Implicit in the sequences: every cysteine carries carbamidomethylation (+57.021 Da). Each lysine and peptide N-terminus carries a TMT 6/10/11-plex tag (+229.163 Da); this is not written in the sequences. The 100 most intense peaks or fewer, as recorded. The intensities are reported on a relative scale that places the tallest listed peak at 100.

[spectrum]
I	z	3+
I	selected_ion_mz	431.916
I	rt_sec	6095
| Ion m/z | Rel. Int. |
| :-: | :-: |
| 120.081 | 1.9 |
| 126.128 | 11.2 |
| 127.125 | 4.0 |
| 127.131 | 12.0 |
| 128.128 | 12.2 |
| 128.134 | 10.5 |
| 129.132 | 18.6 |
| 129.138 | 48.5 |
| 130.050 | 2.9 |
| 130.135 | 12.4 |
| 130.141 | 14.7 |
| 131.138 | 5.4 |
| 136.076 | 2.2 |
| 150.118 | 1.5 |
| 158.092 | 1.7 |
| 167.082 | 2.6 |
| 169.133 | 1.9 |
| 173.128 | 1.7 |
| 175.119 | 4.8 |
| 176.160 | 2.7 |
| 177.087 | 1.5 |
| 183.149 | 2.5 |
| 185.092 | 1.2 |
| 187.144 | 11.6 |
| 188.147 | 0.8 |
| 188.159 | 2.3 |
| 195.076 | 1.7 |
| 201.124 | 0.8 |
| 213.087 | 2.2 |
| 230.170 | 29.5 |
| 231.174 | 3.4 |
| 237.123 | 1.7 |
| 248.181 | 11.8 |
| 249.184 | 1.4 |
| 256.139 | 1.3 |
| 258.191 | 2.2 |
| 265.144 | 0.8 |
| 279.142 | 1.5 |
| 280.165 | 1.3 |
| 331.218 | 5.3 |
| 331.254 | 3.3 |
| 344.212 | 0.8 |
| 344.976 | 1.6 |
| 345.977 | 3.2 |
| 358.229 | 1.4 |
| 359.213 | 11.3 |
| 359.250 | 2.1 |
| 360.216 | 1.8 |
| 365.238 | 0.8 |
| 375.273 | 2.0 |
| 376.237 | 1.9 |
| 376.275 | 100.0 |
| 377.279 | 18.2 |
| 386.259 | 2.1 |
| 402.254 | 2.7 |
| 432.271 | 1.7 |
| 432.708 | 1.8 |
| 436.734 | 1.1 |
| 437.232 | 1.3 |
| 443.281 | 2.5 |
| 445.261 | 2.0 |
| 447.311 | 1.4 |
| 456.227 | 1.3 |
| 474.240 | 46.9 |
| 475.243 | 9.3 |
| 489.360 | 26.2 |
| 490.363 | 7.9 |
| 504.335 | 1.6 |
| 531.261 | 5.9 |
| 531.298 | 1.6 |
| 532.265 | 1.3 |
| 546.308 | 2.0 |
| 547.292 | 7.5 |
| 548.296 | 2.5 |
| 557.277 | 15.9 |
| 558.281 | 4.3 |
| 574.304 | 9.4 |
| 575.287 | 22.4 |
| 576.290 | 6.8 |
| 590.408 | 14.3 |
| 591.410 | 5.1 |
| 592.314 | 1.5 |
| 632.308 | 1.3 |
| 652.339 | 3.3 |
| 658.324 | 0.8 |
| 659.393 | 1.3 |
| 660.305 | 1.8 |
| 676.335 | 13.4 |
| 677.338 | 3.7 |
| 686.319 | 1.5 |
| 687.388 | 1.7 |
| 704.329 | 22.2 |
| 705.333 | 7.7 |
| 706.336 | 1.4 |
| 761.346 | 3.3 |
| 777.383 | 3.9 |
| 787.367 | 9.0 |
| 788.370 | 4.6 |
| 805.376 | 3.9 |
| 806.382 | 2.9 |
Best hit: EDTETIK (highly likely, 95%)
Modifications: only the fixed ones
Formula: C50[13C]8H98N10[15N]2O20
Calculated mass: 1292.7229 Da
Share of listed intensity explained: 80%
Backbone bonds with an ion: 6 of 6
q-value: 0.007
Order not shown by the fragments: none
Peak identities:
126.128  tag reporter
127.125  tag reporter
127.131  tag reporter
128.128  tag reporter
128.134  tag reporter
129.132  tag reporter
129.138  tag reporter
130.135  tag reporter
130.141  tag reporter
131.138  tag reporter
230.170  intact tag
231.174  intact tag M+1
331.218  a1
359.213  b1
359.250  y1-NH3
360.216  b1 M+1
376.275  y1
377.279  y1 M+1
456.227  b2-H2O
474.240  b2
475.243  b2 M+1
489.360  y2
490.363  y2 M+1
547.292  a3
548.296  a3 M+1
557.277  b3-H2O
558.281  b3-H2O M+1
575.287  b3
576.290  b3 M+1
590.408  y3
591.410  y3 M+1
676.335  a4
677.338  a4 M+1
686.319  b4-H2O
704.329  b4
705.333  b4 M+1
706.336  b4 M+2
777.383  a5
787.367  b5-H2O
788.370  b5-H2O M+1
805.376  b5
806.382  b5 M+1

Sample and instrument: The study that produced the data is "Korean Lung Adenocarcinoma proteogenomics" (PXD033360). The biological source of the sample is Homo sapiens. Experimental condition: material: lung tissue; clinical group: never-smoker lung adenocarcinoma without EGFR or ALK alteration; extract: tryptic peptides, high-pH reversed-phase fraction, global proteome; fraction: 11. Protein digestion was performed with trypsin. Instrument = Q Exactive; fragmentation = HCD.